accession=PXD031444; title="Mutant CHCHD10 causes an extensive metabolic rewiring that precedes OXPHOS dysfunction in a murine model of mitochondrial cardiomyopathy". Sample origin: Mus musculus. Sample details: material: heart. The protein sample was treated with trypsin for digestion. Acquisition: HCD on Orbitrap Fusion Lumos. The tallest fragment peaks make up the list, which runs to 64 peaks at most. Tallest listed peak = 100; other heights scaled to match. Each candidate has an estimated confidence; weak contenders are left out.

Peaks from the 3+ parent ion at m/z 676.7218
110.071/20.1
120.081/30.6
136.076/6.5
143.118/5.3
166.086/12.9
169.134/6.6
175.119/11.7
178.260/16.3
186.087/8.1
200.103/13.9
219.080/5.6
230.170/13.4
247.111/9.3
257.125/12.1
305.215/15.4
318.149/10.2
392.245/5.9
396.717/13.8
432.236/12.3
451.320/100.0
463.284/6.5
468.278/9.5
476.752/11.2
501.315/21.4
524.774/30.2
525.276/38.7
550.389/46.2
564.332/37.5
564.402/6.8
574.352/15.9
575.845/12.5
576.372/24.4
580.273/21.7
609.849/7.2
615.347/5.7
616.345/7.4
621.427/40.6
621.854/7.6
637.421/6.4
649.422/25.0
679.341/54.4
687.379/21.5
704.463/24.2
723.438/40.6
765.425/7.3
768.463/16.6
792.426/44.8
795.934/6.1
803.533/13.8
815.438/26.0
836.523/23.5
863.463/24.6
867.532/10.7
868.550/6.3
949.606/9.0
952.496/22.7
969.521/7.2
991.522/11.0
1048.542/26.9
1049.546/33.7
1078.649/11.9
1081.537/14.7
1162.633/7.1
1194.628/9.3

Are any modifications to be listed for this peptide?
Yes, it is modified: a TMTpro tag on the N-terminus, carbamidomethylation on C1, oxidation on M10 and a TMTpro tag on K13.

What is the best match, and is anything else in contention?
1. [TMTpro]-C[Carbamidomethyl]DVIAQGIVM[Oxidation]AVK[TMTpro] [very high, 99%]

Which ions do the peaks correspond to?
ion	m/z
internal-AQG	257.125
intact tag	305.215
internal-VM[Oxidation]A	318.149
y1	451.320
y2	550.389
b2	580.273
y3	621.427
b3	679.341
y4-CH4SO	704.463
y4	768.463
b4	792.426
y5-CH4SO	803.533
b5	863.463
y5	867.532
b6	991.522
b7	1048.542
b7 iso1	1049.546

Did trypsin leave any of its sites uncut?
Zero.

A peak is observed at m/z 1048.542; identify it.
The peak at m/z 1048.542 belongs to b7, i.e. the first 7 residues (CDVIAQG), charge 1+.

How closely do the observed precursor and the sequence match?
Theoretical m/z 676.7208; mass error +1.5 ppm.

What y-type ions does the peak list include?
y1, y2, y3, y4 and y5.